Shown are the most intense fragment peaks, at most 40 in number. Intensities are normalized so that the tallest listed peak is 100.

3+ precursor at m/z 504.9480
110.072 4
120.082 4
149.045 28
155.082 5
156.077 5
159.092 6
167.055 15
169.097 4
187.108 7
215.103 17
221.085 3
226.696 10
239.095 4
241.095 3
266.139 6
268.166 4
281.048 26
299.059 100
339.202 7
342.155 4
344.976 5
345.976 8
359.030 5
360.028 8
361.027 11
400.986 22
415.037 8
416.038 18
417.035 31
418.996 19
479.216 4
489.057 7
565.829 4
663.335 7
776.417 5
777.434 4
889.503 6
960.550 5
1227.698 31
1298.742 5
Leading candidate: VDAPGLALLALHWH (99%)
Molecular formula: C72H109N19O17; Error: -1.8 ppm; Backbone bonds with an ion: 10 of 13; Species: Homo sapiens; Termini: one end was not made by the enzyme; Order not shown by the fragments: V1-D2, G5-L6, A10-L11
Peak labels: 1227.698 -> y11, 215.103 -> b2, 663.335 -> y5, 339.202 -> internal APGL, 187.108 -> a2, 889.503 -> y7, 159.092 -> immonium W, 776.417 -> y6, 960.550 -> y8, 156.077 -> y1, 1298.742 -> y12, 565.829 -> y10^2, 268.166 -> internal PGL, 342.155 -> y2, 110.072 -> immonium H, 479.216 -> y3

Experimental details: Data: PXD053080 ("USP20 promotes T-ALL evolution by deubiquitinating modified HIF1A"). Sampled organism(s): Homo sapiens. Sample conditions: material: cell lysate immunoprecipitate; genotype: USP20-Flag overexpression; treatment: anti-Flag (USP20-Flag) pull-down. Protein cleavage by trypsin. Measurements were performed with Orbitrap Exploris 480 as the instrument. Fragments with a clear isotope pattern were recalculated as singly charged ions.